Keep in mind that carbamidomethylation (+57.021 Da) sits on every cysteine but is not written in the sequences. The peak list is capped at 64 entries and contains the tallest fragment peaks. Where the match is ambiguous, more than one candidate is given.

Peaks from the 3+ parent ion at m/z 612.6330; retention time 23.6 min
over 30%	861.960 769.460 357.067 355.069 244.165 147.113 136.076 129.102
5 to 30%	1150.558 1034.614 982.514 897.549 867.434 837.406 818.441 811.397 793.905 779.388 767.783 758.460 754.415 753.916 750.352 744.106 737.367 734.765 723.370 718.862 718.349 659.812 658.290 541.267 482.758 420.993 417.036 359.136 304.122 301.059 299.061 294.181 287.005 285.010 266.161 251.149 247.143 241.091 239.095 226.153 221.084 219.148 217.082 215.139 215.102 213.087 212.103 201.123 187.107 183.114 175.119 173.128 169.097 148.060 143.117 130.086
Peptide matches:
* VDPNM(ox)LADNKEYSVPK: 0.90
PTMs: oxidation on M5; Calculated monoisotopic mass: 1834.8771 Da; Explained intensity: 31%; Backbone bonds with an ion: 4 of 15
Ion assignments: 129.102 y1-H2O, 130.086 y1-NH3, 136.076 Imm-Y, 147.113 y1, 187.107 a2, 215.102 b2, 226.153 y2-H2O, 244.165 y2, 359.136 internal PNM(ox), 482.758 y8^2, 541.267 y14^3, 658.290 internal PNM(ox)LAD, 811.397 y14^2

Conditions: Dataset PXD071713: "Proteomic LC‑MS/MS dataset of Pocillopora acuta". Sample: Pocillopora acuta. Conditions of this sample: material: whole larvae (pool of 10); time: stage 4 settler. The digestion used trypsin. Spectra were recorded on Q Exactive HF using HCD fragmentation.